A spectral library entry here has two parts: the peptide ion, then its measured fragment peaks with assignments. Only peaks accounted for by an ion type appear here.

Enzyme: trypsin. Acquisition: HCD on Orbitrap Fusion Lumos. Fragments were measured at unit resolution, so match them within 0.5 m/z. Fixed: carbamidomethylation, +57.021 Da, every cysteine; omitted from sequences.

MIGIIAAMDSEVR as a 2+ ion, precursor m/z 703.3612
175.09	69	y1+
217.13	475	a2+
245.12	187	b2+
256.22	30	y2-H2O+
284.19	119	b3-H2O+
302.13	480	b3+
387.27	211	a4+
397.18	27	b4-H2O+
415.22	146	b4+
416.15	49	b4+ isotope
490.33	205	y4+
491.30	43	y4+ isotope
500.27	36	a5+
587.29	25	y5-H2O+
605.31	84	y5+
736.31	222	y6+
737.35	58	y6+ isotope
807.39	421	y7+
808.34	170	y7+ isotope
878.45	917	y8+
879.45	311	y8+ isotope
974.53	25	y9-NH3+
991.52	999	y9+
992.52	368	y9+ isotope
1143.66	24	y11-H2O+
1161.61	712	y11+
1162.65	360	y11+ isotope
1274.70	28	y12+
Reliability: 0.99

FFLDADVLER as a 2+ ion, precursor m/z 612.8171
175.12	78	y1+
267.16	626	a2+
295.19	276	b2+
417.23	73	y3+
498.32	56	y4-H2O+
499.25	70	y4-NH3+
516.32	204	y4+
517.33	62	y4+ isotope
523.28	49	b4+
594.30	87	b5+
631.41	149	y5+
632.38	61	y5+ isotope
702.43	368	y6+
703.45	103	y6+ isotope
817.46	696	y7+
818.43	236	y7+ isotope
930.54	999	y8+
931.52	402	y8+ isotope
1077.59	152	y9+
1078.55	84	y9+ isotope
Reliability: 0.99

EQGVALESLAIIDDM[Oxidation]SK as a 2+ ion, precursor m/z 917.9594
240.15	380	b2-H2O+
258.09	421	b2+
297.12	989	b3-H2O+
315.16	479	b3+
381.26	317	y3+
386.24	345	a4+
396.25	661	b4-H2O+
467.23	697	b5-H2O+
496.27	509	y4+
580.33	255	b6-H2O+
611.30	795	y5+
724.34	795	y6+
837.48	770	y7+
838.47	406	y7+ isotope
908.58	853	y8+
1021.56	384	y9+
1108.66	809	y10+
1109.55	369	y10+ isotope
1237.66	999	y11+
1238.75	415	y11+ isotope
1350.73	605	y12+
1351.76	276	y12+ isotope
1421.80	809	y13+
1422.79	661	y13+ isotope
Reliability: 0.99

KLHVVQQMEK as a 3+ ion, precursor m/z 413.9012
276.20	374	y2+
353.37	326	b6++
362.27	943	b3-NH3+
363.22	249	b3-NH3+ isotope
379.31	999	b3+
380.27	205	b3+ isotope
389.26	185	y3-H2O+
407.25	549	y3+
417.44	211	b7++
450.35	200	a4+
461.30	892	b4-NH3+
462.29	224	b4-NH3+ isotope
478.35	648	b4+
479.32	255	b4+ isotope
535.30	359	y4+
577.37	278	b5+
663.37	639	y5+
664.32	241	y5+ isotope
762.41	493	y6+
861.51	209	y7+
Reliability: 0.99

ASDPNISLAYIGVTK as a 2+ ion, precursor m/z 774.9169
256.10	263	b3-H2O+
274.14	213	b3+
347.24	176	y3+
404.28	210	y4+
517.40	257	y5+
581.28	194	b6-NH3+
598.28	187	b6+
638.46	470	y12++
680.45	263	y6+
734.49	163	y7-NH3+
751.47	305	y7+
765.97	185	p-H2O++
864.43	274	y8+
951.61	999	y9+
952.58	447	y9+ isotope
1064.69	205	y10+
1178.66	255	y11+
1179.60	181	y11+ isotope
1275.78	178	y12+
Reliability: 0.99